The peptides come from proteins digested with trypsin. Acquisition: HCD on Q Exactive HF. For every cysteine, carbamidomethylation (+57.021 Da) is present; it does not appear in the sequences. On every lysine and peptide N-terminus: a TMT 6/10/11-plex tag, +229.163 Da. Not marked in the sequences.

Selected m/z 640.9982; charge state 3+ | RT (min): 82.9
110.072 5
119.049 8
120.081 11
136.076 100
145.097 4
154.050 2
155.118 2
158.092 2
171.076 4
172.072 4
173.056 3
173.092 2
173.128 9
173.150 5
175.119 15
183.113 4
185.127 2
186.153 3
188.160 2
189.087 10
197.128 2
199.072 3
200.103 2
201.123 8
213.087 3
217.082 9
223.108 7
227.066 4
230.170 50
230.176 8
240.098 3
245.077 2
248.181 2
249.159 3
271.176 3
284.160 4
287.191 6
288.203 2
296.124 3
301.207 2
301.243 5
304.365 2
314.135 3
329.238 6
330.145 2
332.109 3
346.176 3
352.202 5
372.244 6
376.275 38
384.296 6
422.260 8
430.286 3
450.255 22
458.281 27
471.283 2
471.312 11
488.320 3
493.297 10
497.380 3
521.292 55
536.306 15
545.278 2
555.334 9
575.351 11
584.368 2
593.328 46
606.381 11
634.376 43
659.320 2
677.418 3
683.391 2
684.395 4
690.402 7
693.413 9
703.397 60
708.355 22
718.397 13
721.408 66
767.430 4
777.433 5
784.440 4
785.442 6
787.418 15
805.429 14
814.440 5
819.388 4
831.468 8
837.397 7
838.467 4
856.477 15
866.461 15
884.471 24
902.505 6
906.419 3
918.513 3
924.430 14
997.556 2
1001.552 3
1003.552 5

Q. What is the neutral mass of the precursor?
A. Computed: 1919.973 Da. Method: (m/z − 1.00728) × 3.

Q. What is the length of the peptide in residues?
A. Residues: 13.

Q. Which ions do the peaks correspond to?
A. {"y1 +K": 376.275, "y2 +C": 536.306, "y3 +G": 593.328, "y4 +D": 708.355, "y5 +E": 837.397, "y6 +S": 924.430, "b1 +G": 287.191, "b2 +Y": 450.255, "b3 +A": 521.292, "b4 +L": 634.376, "b5 +S": 721.408, "b6 +Y": 884.471, "b7 +L": 997.556, "y5-H2O": 819.388, "y6-H2O": 906.419, "b5-H2O": 703.397, "b6-H2O": 866.461, "a2": 422.260, "a3": 493.297, "a4": 606.381, "a5": 693.413, "a6": 856.477, "int(DG)": 173.056, "int(LS-CO)": 173.128, "int(LS-H2O)": 183.113, "int(AL)": 185.127, "int(SE-CO)": 189.087, "int(SE-H2O)": 199.072, "int(LS)": 201.123, "int(SE)": 217.082, "int(ED-H2O)": 227.066, "int(ED)": 245.077, "int(SED)": 332.109, "imm. Y": 136.076, "tag ion": 230.170}

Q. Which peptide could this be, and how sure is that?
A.
#1 GYALSYLSEDGCK [99%]

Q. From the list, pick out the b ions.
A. b1, b2, b3, b4, b5, b6 and b7.

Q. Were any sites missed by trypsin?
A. No missed cleavages.

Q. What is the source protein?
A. SH2 domain-containing protein 4A (SH2D4A, Q9H788), residues 380 to 392.